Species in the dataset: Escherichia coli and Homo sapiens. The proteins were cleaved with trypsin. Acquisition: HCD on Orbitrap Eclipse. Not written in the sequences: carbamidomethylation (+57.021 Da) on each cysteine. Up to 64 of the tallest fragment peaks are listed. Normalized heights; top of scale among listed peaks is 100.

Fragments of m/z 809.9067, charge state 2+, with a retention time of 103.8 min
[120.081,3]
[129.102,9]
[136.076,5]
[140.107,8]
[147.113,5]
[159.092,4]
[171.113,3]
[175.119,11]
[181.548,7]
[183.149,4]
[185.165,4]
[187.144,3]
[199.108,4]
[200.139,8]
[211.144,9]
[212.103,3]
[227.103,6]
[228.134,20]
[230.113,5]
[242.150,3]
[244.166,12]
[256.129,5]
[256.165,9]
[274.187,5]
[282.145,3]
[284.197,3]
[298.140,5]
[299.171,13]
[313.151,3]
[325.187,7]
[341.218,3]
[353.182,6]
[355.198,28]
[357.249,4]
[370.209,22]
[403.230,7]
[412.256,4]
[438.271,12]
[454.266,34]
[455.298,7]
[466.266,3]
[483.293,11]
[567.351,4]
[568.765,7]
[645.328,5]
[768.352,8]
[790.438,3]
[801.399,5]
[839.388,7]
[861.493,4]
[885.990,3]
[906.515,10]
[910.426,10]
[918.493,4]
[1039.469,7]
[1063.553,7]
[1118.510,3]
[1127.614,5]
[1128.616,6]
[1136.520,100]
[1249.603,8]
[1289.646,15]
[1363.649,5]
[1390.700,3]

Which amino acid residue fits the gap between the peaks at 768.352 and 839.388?
The observed gap, 71.036, agrees with the residue mass of alanine (A), 71.037.

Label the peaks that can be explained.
[(175.119, "y1+"), (274.187, "y2+"), (403.230, "y3+"), (768.352, "y6+"), (839.388, "y7+"), (910.426, "y8+"), (1039.469, "y9+"), (1136.520, "y10+"), (568.765, "y10++"), (1249.603, "y11+"), (1363.649, "y12+"), (256.165, "b3+"), (370.209, "b4+"), (483.293, "b5+"), (1118.510, "y10-H2O+"), (353.182, "b4-NH3+"), (466.266, "b5-NH3+"), (455.298, "a5+"), (801.399, "parent-NH3++"), (183.149, "LP-CO internal"), (199.108, "PE-CO internal"), (200.139, "LN-CO internal"), (211.144, "LP internal"), (212.103, "AAS-H2O internal"), (227.103, "PE internal"), (228.134, "LN internal"), (230.113, "AAS internal"), (298.140, "PEA internal"), (299.171, "ALN internal"), (325.187, "NLP internal"), (341.218, "LNL internal"), (412.256, "ALNL internal"), (438.271, "LNLP internal"), (136.076, "immonium Y")]

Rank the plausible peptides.
* AALNLPEAASYDEVR | secure, 99%

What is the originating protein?
DNA-directed RNA polymerase I subunit RPA1 (POLR1A, O95602, Homo sapiens), residues 829 to 843.

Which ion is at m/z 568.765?
For m/z 568.765, the assignment is y10++: the last 10 residues (PEAASYDEVR), charge 2+.